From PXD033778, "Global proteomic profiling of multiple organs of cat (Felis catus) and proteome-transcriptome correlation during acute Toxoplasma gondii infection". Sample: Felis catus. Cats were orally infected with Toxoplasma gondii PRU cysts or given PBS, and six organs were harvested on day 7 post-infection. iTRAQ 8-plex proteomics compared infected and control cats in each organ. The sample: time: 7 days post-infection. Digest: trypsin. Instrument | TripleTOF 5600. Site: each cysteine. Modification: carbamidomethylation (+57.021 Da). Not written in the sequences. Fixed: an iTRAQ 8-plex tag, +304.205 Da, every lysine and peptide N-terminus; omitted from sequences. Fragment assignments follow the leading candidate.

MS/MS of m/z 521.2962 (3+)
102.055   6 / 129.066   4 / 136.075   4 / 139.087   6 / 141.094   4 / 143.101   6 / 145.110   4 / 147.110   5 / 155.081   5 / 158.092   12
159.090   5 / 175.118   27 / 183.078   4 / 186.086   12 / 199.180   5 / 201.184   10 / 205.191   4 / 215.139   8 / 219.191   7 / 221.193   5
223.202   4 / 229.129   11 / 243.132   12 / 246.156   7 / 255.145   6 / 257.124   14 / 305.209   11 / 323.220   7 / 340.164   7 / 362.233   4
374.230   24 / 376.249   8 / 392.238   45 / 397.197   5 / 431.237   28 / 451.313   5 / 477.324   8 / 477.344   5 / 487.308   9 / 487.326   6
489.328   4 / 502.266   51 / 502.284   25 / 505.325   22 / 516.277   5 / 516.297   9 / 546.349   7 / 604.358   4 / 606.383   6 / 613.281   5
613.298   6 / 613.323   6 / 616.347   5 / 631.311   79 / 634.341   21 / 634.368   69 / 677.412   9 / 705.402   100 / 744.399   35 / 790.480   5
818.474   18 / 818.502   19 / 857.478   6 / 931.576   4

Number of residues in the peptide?
12 amino acid residues.

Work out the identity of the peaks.
175.12 y1, 246.16 y2, 431.24 y4, 502.27 y5, 631.31 y6, 744.40 y7, 857.48 y8, 392.24 b1, 505.33 b2, 634.37 b3, 705.40 b4, 818.50 b5, 931.58 b6, 158.09 y1-NH3, 229.13 y2-NH3, 243.13 y5-NH3++, 613.30 y6-H2O, 487.33 b2-H2O, 616.35 b3-H2O, 477.32 a2, 606.38 a3, 677.41 a4, 129.07 int. AG, 186.09 int. GQ, 257.12 int. AGQ, 102.06 E immonium, 305.21 cleaved tag

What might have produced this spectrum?
SIEALLEAGQAR (secure, 99%)

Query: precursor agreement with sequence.
The computed m/z is 521.2999; the error is therefore -7.1 ppm.

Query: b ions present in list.
b1, b2, b3, b4, b5 and b6.